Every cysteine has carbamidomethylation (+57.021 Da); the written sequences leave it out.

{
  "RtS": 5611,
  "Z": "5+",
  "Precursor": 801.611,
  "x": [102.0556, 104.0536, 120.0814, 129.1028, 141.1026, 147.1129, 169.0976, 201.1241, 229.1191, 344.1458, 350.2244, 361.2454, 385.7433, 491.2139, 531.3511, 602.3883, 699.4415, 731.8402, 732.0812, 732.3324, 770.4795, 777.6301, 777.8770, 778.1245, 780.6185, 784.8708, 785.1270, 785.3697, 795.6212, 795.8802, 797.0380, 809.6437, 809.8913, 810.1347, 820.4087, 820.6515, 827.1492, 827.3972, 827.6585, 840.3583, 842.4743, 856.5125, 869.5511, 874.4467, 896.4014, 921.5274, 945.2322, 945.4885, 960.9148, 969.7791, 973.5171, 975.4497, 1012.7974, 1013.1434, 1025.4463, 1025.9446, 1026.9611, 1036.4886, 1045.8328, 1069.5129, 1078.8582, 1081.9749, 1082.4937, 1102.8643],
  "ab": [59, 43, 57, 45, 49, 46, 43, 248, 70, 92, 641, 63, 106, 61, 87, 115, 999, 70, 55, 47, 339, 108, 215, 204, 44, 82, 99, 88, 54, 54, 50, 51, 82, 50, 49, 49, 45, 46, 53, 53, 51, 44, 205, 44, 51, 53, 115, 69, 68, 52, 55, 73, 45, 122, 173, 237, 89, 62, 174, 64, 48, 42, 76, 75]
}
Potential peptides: {"DIDFLKEEEHDCFLEEIMTKREDLVVAPAGITLK": "90%"}
PTMs: only the fixed ones
Chemical formula: C177H283N43O58S2
Monoisotopic mass: 4002.9959 Da
Bonds covered: 15 of 33
Protein match: Inosine-5'-monophosphate dehydrogenase 2 (IMPDH2, P12268)
Species: Homo sapiens
Fragment annotation: imm. E at 102.0556, imm. M at 104.0536, imm. F at 120.0814, y1-H2O at 129.1028, int. AP-CO at 141.1026, y1 at 147.1129, int. AP at 169.0976, a2 at 201.1241, b2 at 229.1191, b3 at 344.1458, y7(2+) at 350.2244, y3 at 361.2454, y8(2+) at 385.7433, b4 at 491.2139, y5 at 531.3511, y6 at 602.3883, y7 at 699.4415, y8 at 770.4795, y9 at 869.5511, b14(2+) at 896.4014, y17(2+) at 921.5274, b15(2+) at 960.9148, b24(3+) at 1012.7974, b16(2+) at 1025.4463, b16(2+) M+1 at 1025.9446, b25(3+) at 1045.8328, b26(3+) at 1078.8582

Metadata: The sample was taken from Homo sapiens. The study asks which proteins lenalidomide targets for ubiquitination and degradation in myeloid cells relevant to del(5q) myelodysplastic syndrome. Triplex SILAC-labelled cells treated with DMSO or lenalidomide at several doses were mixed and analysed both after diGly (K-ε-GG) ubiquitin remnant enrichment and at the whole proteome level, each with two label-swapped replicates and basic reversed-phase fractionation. Recorded for this sample: extract: whole proteome; method: triplex SILAC (light/medium/heavy), basic reversed-phase fractionation, Q Exactive; silac mix: light DMSO, medium lenalidomide 1 uM, heavy lenalidomide 10 uM; fraction: 12. For digestion, trypsin was used. Tandem mass spectra were obtained by HCD.